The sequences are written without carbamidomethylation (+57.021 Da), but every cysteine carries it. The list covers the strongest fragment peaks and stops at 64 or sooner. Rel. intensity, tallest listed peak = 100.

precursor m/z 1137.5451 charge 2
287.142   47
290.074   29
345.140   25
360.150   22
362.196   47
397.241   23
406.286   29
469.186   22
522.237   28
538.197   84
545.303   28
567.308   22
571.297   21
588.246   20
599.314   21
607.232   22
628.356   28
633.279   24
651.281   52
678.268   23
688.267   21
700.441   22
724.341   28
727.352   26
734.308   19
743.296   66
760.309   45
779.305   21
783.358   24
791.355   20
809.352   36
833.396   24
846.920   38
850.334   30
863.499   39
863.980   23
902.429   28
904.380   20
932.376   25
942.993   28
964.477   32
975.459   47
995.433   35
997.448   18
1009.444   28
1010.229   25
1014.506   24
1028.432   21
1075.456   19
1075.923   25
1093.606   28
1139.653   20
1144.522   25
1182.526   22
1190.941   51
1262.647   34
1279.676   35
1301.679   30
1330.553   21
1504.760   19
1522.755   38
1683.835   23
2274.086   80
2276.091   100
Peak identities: 863.50 is y9, 1522.76 is y15, 538.20 is b4, 651.28 is b5, 809.35 is b7, 995.43 is b8, 1504.76 is y15-H2O, 633.28 is b5-H2O, 2274.09 is precursor, 522.24 is CFIT internal
Top candidate: TECFITGWGETQ[+0.9840]GTFGAGLLK
Posterior probability: 0.85
Runners-up: none found
Modified residues: deamidation on Q12; Chemical formula: C102H152N24O33S; Calculated mass: 2273.0674 Da; Intensity explained: 22%; Backbone bonds with an ion: 6 of 20; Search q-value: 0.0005; Residues the ladder does not order: T1-F4, G9-Q12, G13-K21

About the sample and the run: This sample is of Homo sapiens origin. The peptides come from proteins digested with trypsin. Which instrument? timsTOF Pro. Charge deconvolution was applied to those fragments whose charge was readable.